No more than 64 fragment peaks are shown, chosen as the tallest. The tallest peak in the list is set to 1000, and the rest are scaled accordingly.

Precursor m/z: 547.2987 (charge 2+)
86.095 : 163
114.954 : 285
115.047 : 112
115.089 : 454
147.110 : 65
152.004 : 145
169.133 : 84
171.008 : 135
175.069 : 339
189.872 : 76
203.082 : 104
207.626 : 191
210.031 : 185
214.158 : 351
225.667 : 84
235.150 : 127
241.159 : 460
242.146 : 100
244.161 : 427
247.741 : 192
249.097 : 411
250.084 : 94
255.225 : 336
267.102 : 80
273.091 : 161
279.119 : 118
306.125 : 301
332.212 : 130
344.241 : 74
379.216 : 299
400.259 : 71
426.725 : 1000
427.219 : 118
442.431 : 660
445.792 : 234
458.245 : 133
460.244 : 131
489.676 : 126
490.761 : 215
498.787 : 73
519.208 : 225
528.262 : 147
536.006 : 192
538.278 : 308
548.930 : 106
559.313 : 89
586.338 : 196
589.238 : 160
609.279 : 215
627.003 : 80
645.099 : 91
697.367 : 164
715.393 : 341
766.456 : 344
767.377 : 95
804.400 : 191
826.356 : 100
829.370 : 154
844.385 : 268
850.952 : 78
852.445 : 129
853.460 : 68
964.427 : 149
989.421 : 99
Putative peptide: IQHEWRPK [high, 99%]
Modified residues: none | Molecular formula: C50H76N16O12 | Monoisotopic mass: 1092.5829 Da | Explained intensity: 31% | Bond coverage: 7 of 7 | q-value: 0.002
Annotated peaks:
- y6++, 426.725
- y2+, 244.161
- a2+, 214.158
- y5+, 715.393
- prec-H2O++, 538.278
- b3+, 379.216
- y7++, 490.761
- internal HEWR, 609.279
- y4+, 586.338
- y5-H2O+, 697.367
- imm(L/I), 86.095
- y6+, 852.445
- b2+, 242.146
- y3+, 400.259
- y1+, 147.110

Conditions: The specimen is from Morus alba. The sample was digested using trypsin. Spectra were acquired by CID fragmentation; the instrument was 6550 iFunnel Q-TOF LC/MS.